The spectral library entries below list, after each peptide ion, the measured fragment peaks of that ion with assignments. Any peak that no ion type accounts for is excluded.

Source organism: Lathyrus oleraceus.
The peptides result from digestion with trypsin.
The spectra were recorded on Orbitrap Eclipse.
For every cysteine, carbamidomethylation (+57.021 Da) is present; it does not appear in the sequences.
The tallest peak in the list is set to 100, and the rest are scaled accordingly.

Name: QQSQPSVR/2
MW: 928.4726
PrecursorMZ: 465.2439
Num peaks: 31
84.044 18 Q-NH3 immonium
101.071 7 a1
112.087 1 R-NH3 immonium
158.092 3 y1-NH3
175.119 18 y1
198.087 1 QS-H2O internal
216.098 10 QS internal
229.640 4 y4(2+)
239.114 12 b2-H2O
240.098 25 b2-NH3
257.125 4 b2
274.188 2 y2
284.664 2 y5-H2O(2+)
326.146 9 b3-H2O
327.130 11 b3-NH3
344.157 5 b3
361.220 6 y3
392.211 4 y7-H2O(2+)
440.260 3 y4-H2O
441.245 9 y4-NH3
454.204 5 b4-H2O
456.240 94 prec-H2O(2+)
458.273 100 y4
568.318 1 y5-H2O
569.304 6 y5-NH3
586.331 9 y5
655.354 1 y6-H2O
656.340 5 y6-NH3
673.364 61 y6
737.361 2 b7-H2O
801.421 6 y7
Chance of being right: 99%

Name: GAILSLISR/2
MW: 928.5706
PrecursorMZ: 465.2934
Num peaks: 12
86.096 100 L/I immonium
129.067 5 b2
175.119 16 y1
201.123 12 LS internal
242.149 16 b3
245.126 7 y2-NH3
262.149 6 y2
375.235 13 y3
488.320 20 y4
575.352 94 y5
688.436 68 y6
801.516 6 y7
Chance of being right: 99%

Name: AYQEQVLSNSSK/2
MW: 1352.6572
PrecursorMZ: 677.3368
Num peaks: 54
101.071 19 Q immonium
129.102 4 y1-H2O
130.086 3 y1-NH3
136.075 52 Y immonium
147.113 5 y1
202.082 2 SN internal
207.113 91 a2
230.114 5 QE-CO internal
234.145 10 y2
235.108 21 b2
240.098 9 QE-H2O internal
258.109 23 QE internal
292.130 16 YQ internal
321.177 16 y3
339.167 6 EQV-H2O internal
357.178 6 EQV internal
363.167 23 b3
368.157 6 QEQ-H2O internal
386.167 10 QEQ internal
417.211 3 y4-H2O
418.193 4 y4-NH3
421.172 5 YQE internal
422.730 4 y8-H2O(2+)
435.221 21 y4
464.216 2 a4
474.199 2 b4-H2O
485.236 4 QEQV internal
492.210 14 b4
504.241 5 y5-H2O
505.226 7 y5-NH3
522.252 85 y5
549.233 2 YQEQ internal
551.282 62 y10-H2O(2+)
551.775 3 y10-NH3(2+)
560.286 4 y10(2+)
617.326 6 y6-H2O
618.309 6 y6-NH3
620.269 7 b5
633.306 3 y11-NH3(2+)
635.336 100 y6
641.819 3 y11(2+)
702.310 3 b6-NH3
716.388 3 y7-H2O
717.379 3 y7-NH3
719.337 9 b6
734.405 66 y7
844.451 8 y8-H2O
845.436 25 y8-NH3
862.462 52 y8
973.493 15 y9-H2O
974.477 8 y9-NH3
991.504 95 y9
1101.553 6 y10-H2O
1119.563 33 y10
Chance of being right: 99%

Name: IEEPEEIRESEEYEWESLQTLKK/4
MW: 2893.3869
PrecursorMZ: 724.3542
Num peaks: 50
129.102 17 y1-H2O
130.086 7 y1-NH3
136.075 39 Y immonium
147.113 11 y1
159.091 54 W immonium
199.108 5 EP-CO internal
209.092 5 EP-H2O internal
215.139 100 a2
227.102 6 EP internal
231.098 12 EE-CO internal
241.082 11 EE-H2O internal
243.134 88 b2
259.093 20 EE internal
265.119 4 EY-CO internal
275.208 15 y2
293.113 9 EY internal
316.130 9 EW internal
338.134 5 EEP-H2O internal
356.146 8 EEP internal
372.177 17 b3
388.293 7 y3
409.264 7 y7(2+)
473.783 5 y8(2+)
489.341 18 y4
558.310 8 y9-NH3(2+)
566.823 24 y9(2+)
580.260 4 b5-H2O
600.373 5 y5-NH3
617.400 16 y5
622.338 7 y10-H2O(2+)
631.346 5 y10(2+)
631.563 4 y20(4+)
712.876 7 y11(2+)
730.483 18 y6
817.515 72 y7
841.747 88 y20(3+)
884.763 25 y21(3+)
927.776 23 y22(3+)
929.540 5 y8-NH3
946.557 63 y8
1084.545 5 y17(2+)
1132.635 58 y9
1149.062 5 y18(2+)
1213.588 7 y19(2+)
1243.662 5 y10-H2O
1253.600 4 y20-NH3(2+)
1261.678 19 y10
1262.112 21 y20(2+)
1262.617 44 y20(2+) 13C
1424.733 7 y11
Chance of being right: 99%

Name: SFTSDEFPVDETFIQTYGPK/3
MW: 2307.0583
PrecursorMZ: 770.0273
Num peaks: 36
120.081 69 F immonium
129.102 8 y1-H2O
136.075 11 Y immonium
207.113 92 a2
226.155 8 y2-H2O
235.108 21 b2
244.166 20 y2
286.103 9 TSD-H2O internal
301.189 58 y3
304.116 8 TSD internal
312.156 35 PVD internal
332.108 12 SDE internal
336.156 9 b3
344.198 29 FPV internal
441.199 15 PVDE internal
459.227 8 FPVD internal
464.252 18 y4
479.177 9 SDEF internal
542.249 14 PVDET internal
565.298 42 y5
649.248 14 b6-H2O
667.257 15 b6
675.349 10 y6-H2O
676.332 27 y6-NH3
693.358 77 y6
738.867 12 y13-H2O(2+)
747.881 21 y13(2+)
796.318 30 b7-H2O
806.443 100 y7
814.327 21 b7
953.511 74 y8
1054.565 34 y9
1183.605 19 y10
1298.631 44 y11
1397.693 11 y12
1494.750 20 y13
Chance of being right: 99%

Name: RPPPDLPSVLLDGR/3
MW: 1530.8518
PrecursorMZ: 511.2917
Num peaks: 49
157.097 4 PS-CO internal
158.093 2 y1-NH3
167.081 6 PS-H2O internal
175.119 4 y1
185.092 6 PS internal
185.165 2 VL-CO internal
195.113 2 PP internal
213.160 1 VL internal
215.113 2 y2-NH3
232.140 37 y2
254.161 8 b2
266.150 4 PSV-H2O internal
284.161 4 PSV internal
287.173 2 y5(2+)
310.140 3 PPD internal
330.142 2 y3-NH3
338.693 2 b6(2+)
342.204 1 LLD internal
347.168 15 y3
387.220 2 b7(2+)
407.193 3 PPPD internal
421.729 4 b8-H2O(2+)
428.748 14 y8(2+)
430.735 2 b8(2+)
443.228 2 y4-NH3
448.263 1 b4
460.252 35 y4
471.265 4 b9-H2O(2+)
545.283 1 b5-H2O
546.267 3 b5-NH3
556.308 1 y5-NH3
563.294 100 b5
573.336 46 y5
625.359 1 PSVLLD internal
648.382 3 a6
658.367 1 b6-H2O
672.404 18 y6
676.378 66 b6
741.424 2 y7-H2O
759.436 36 y7
832.466 3 a8
838.477 7 y8-H2O
842.452 24 b8-H2O
856.488 25 y8
860.462 15 b8
931.535 8 a9
941.521 1 b9-H2O
959.529 16 b9
1072.608 3 b10
Chance of being right: 99%